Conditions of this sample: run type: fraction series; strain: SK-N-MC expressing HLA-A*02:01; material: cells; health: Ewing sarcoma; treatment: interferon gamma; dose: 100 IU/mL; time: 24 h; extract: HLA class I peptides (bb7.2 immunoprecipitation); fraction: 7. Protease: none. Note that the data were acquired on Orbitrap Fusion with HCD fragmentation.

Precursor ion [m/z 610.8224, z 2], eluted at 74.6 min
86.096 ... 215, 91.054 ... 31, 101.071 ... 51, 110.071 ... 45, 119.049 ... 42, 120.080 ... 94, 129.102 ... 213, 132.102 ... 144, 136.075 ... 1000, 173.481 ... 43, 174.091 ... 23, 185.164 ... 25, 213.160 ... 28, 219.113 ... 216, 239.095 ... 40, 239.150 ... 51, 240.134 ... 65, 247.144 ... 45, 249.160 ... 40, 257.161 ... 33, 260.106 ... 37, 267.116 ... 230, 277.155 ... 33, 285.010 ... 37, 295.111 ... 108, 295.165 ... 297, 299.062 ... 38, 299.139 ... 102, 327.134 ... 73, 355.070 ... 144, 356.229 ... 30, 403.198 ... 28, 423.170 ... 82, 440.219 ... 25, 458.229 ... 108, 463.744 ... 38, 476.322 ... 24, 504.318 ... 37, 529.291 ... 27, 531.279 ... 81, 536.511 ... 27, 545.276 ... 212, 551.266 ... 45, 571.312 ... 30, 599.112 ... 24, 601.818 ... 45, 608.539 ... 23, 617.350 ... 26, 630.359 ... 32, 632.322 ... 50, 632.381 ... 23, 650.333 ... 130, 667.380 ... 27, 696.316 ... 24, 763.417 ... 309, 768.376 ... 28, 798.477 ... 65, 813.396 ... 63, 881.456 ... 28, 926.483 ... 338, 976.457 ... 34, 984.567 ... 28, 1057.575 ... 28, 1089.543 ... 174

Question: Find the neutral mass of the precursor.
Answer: It is 1219.630 Da, since (m/z − 1.00728) × 2 gives that value.

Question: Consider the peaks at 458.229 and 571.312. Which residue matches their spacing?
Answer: The step is 113.083; leucine or isoleucine (L/I) has residue mass 113.084 and matches it.

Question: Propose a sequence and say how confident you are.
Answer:
- YMQKVIYYL [99%]

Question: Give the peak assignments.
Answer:
* 86.096 = Imm-L/I
* 101.071 = Imm-Q
* 132.102 = y1
* 136.075 = Imm-Y
* 185.164 = VI-CO internal
* 213.160 = VI internal
* 257.161 = QK internal
* 260.106 = MQ internal
* 267.116 = a2
* 277.155 = y2-H2O
* 295.111 = b2
* 295.165 = y2
* 299.139 = YY-CO internal
* 327.134 = YY internal
* 356.229 = QKV internal
* 423.170 = b3
* 440.219 = y3-H2O
* 458.229 = y3
* 463.744 = b7^2
* 504.318 = KVIY internal
* 529.291 = y8^2
* 545.276 = b8^2
* 551.266 = b4
* 571.312 = y4
* 601.818 = p-H2O^2
* 632.322 = b5-H2O
* 650.333 = b5
* 763.417 = b6
* 798.477 = y6
* 926.483 = b7
* 1057.575 = y8
* 1089.543 = b8